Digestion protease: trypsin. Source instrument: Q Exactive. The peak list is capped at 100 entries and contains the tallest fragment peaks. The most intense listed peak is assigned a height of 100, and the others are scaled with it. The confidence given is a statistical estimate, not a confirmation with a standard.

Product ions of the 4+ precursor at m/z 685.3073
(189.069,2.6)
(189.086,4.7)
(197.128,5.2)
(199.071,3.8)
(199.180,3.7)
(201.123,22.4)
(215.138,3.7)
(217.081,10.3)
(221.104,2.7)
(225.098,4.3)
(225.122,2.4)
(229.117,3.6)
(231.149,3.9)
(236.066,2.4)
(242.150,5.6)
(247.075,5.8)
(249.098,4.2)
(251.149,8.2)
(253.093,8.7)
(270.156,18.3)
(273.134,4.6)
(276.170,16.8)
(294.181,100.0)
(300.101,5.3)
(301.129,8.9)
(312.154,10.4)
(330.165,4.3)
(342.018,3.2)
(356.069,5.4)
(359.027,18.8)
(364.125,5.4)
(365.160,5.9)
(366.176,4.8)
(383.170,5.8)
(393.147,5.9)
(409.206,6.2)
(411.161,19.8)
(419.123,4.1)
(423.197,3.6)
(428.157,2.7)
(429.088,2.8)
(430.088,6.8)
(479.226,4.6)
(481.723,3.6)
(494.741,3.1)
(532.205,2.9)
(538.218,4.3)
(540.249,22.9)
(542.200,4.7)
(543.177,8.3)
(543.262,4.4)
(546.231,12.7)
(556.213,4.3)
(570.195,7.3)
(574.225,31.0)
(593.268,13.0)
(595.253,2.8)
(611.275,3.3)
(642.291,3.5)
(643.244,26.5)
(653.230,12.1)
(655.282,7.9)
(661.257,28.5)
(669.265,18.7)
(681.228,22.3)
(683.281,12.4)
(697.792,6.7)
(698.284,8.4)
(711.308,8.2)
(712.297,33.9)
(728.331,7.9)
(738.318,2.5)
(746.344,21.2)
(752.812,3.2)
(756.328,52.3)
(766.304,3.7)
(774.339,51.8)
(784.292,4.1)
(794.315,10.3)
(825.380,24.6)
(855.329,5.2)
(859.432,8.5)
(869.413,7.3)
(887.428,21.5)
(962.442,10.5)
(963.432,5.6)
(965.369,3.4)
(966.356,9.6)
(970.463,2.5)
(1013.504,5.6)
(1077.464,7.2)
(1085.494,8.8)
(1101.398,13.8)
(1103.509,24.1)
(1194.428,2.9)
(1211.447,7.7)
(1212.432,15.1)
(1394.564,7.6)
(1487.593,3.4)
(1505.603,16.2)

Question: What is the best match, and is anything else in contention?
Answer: SGEHYSILTDIQGMEDHLGDMDFK (99%)

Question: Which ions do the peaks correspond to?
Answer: 189.069 int(GM), 189.086 int(TD-CO), 197.128 int(LT-H2O), 199.071 int(TD-H2O), 201.123 int(SI), 215.138 int(LT), 217.081 int(TD), 225.098 int(DH-CO), 229.117 int(DI), 242.150 int(IQ), 247.075 int(DM), 251.149 int(HL), 253.093 int(DH), 273.134 int(HY-CO), 276.170 y2-H2O, 294.181 y2, 301.129 int(HY), 312.154 int(LTD-H2O), 330.165 int(LTD), 366.176 int(DHL), 383.170 a4, 393.147 b4-H2O, 409.206 y3, 411.161 b4, 419.123 int(GDMD), 423.197 int(DHLG), 481.723 y8++, 494.741 b9++, 540.249 y4, 546.231 a5, 556.213 b5-H2O, 574.225 b5, 595.253 y10-NH3++, 643.244 b6-H2O, 655.282 y5, 661.257 b6, 697.792 y12++, 712.297 y6, 746.344 a7, 752.812 y13-H2O++, 756.328 b7-H2O, 774.339 b7, 825.380 y7, 859.432 a8, 869.413 b8-H2O, 887.428 b8, 962.442 y8, 970.463 b9-H2O, 1077.464 y9, 1085.494 b10-H2O, 1103.509 b10, 1394.564 y12, 1505.603 y13-NH3

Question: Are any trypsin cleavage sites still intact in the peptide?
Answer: Missed cleavages: none.

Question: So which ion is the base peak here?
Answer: Assignment for m/z 294.181: y2, i.e. the last 2 residues (FK), charge 1+.

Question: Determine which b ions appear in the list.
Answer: b4, b5, b6, b7, b8, b9 and b10.

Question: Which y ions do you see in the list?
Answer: y2, y3, y4, y5, y6, y7, y8, y9 and y12.